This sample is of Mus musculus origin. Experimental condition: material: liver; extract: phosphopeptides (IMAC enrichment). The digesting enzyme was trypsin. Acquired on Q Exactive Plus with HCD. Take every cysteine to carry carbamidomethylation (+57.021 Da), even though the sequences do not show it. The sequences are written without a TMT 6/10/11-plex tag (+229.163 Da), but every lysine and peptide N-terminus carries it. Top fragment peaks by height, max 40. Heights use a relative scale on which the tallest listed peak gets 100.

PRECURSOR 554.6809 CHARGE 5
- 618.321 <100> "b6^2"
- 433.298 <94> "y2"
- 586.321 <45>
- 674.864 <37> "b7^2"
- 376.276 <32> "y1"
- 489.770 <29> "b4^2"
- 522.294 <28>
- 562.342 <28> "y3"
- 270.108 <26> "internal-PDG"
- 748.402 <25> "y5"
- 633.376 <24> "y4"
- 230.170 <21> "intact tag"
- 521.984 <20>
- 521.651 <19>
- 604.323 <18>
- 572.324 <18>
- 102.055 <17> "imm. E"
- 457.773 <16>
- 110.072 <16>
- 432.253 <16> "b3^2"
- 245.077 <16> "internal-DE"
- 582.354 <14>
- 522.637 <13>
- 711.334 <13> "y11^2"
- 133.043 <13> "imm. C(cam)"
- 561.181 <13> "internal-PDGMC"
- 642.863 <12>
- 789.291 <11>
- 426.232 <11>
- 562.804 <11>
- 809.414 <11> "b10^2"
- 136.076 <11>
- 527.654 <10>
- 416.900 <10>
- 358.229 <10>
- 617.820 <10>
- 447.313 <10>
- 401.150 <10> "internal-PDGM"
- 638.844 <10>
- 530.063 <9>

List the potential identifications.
{"M(ox)EKDEQIPDGMCIDAEGK": "99%"}